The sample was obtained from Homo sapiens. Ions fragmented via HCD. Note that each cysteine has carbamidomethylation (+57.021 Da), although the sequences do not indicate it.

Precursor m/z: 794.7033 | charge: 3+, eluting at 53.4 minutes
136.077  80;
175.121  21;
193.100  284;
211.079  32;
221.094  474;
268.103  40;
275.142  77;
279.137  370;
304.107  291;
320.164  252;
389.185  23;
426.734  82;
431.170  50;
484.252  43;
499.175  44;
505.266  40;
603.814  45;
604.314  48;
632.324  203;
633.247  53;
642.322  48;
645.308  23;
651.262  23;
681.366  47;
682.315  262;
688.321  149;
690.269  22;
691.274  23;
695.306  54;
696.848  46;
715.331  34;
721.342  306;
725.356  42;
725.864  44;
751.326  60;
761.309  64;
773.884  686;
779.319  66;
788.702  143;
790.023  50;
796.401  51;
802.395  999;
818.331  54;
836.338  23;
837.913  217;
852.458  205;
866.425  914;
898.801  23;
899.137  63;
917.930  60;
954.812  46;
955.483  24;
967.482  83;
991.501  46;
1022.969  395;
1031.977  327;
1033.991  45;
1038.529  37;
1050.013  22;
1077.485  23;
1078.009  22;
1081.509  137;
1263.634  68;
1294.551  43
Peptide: K(carb)GYVCGAGPGEGPAADPLHQAMR
Match probability: 0.55
Lower-ranked matches: (carb)-KGYVCGAGPGEGPAADPLHQAMR [0.35]
The site of the modification is ambiguous.
Source protein: Bcl-2-like protein 2 (BCL2L2, Q92843)
Neutral mass: 2381.088 Da
Ions assigned, assuming the first: imm Y (136.077); y1 (175.121); internal-GY-CO (193.100); internal-GY (221.094); internal-GYV (320.164); y7^2+ (426.734); y8^2+ (484.252); y4 (505.266); y11^2+ (603.814); y11^2+ isotope (604.314); y12^2+ (632.324); y5 (642.322); y13^2+ (696.848); y14^2+ (725.356); y14^2+ isotope (725.864); y15^2+ (773.884); y16^2+ (802.395); y17^2+ (837.913); y7 (852.458); y18^2+ (866.425); y8 (967.482); y9 (1038.529); y12 (1263.634)